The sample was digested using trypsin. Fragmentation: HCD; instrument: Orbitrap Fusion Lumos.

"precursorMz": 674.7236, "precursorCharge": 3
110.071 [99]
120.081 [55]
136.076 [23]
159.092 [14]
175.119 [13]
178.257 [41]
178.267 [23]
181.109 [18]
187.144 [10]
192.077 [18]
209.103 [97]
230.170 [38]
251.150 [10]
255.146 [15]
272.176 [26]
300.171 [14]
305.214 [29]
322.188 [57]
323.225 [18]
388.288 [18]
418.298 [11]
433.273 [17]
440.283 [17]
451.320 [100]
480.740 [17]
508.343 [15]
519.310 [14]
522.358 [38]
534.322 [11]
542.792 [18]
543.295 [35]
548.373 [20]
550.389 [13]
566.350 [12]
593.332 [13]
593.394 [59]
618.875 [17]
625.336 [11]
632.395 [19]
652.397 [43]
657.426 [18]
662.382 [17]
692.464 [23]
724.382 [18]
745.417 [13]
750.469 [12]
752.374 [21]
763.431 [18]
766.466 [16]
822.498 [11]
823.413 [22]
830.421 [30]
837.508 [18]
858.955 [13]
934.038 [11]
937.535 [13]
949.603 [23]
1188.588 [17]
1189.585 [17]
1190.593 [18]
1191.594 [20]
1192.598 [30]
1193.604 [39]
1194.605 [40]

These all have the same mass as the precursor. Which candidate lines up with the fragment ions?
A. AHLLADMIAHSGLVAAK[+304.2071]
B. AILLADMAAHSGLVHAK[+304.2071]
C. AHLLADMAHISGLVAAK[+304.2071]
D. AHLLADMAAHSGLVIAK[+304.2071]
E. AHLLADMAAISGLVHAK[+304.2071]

Answer C: AHLLADMAHISGLVAAK[+304.2071]. Matched fragment ions of the b and y series: 8 for A, 2 for B, 10 for C, 6 for D and 6 for E.

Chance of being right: 99%
Marked peaks: immonium H 110.07; a2 181.11; b2 209.10; tag ion 305.21; b3 322.19; y1 451.32; b9²⁺ 480.74; y2 522.36; y3 593.39; y4 692.46; a7 724.38; b7 752.37; b8 823.41; y7 949.60